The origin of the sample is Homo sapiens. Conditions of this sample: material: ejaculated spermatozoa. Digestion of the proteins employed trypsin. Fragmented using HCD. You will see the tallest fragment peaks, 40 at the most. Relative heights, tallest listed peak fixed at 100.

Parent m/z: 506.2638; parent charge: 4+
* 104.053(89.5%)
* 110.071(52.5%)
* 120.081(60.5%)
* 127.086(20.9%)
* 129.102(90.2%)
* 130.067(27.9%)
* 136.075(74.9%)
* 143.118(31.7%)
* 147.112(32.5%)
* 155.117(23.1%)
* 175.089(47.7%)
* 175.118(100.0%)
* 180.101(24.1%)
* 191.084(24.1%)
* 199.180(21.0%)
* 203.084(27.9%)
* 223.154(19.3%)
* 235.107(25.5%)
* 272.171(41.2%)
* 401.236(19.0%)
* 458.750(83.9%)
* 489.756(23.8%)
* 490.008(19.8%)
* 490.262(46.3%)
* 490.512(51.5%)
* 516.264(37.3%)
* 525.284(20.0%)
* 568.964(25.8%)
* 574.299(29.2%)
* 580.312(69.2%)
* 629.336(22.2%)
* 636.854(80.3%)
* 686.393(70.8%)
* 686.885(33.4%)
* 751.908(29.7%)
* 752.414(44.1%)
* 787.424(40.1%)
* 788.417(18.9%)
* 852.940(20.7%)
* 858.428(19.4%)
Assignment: MAVM[+15.9949]AMVIKDDRLNKDR
Chance of being right: 0.70
Also possible: M[+15.9949]AVMAMVIKDDRLNKDR - 0.25
The site of the modification is ambiguous.
Protein's organism: Homo sapiens; Measured neutral mass: 2021.026 Da
Marked peaks, assuming the first:
ion	m/z
Imm-M	104.053
a2	175.089
y1	175.118
b2	203.084
y6++	401.236
y7++	458.750
prec-CH4SO++++	490.262
prec-CH4SO++++ isotope	490.512
y8++	516.264
y13+++	525.284
y14+++	574.299
y9++	580.312
y10++	636.854
y11++	686.393
y12++	751.908
y12++ isotope	752.414
y13++	787.424
b15-NH3++	858.428